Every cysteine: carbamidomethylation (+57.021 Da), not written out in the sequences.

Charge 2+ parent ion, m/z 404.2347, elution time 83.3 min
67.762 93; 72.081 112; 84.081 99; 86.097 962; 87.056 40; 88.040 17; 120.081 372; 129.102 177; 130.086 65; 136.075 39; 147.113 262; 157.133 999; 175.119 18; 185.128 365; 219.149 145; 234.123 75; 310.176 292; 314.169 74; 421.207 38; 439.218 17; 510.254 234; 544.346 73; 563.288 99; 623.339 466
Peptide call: ALLAEYK
How sure: more likely than not
Close rivals: ALIAEYK, less likely
These differ only by I and L, which have the same mass.
Peak annotations under the best match:
- imm. K-NH3, 84.08
- imm. L/I, 86.10
- y1-H2O+, 129.10
- y1-NH3+, 130.09
- imm. Y, 136.08
- y1+, 147.11
- a2+, 157.13
- b2+, 185.13
- y2+, 310.18
- int LAE, 314.17
- y3-H2O+, 421.21
- y3+, 439.22
- y4+, 510.25
- y5+, 623.34

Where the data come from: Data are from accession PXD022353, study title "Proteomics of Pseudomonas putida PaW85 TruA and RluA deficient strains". The sample derives from Pseudomonas putida KT2440. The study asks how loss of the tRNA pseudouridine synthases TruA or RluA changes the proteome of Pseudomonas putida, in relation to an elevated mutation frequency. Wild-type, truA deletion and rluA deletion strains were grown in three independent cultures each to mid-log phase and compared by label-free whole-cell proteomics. The sample was digested using trypsin. What were the spectra measured on? LTQ Orbitrap XL.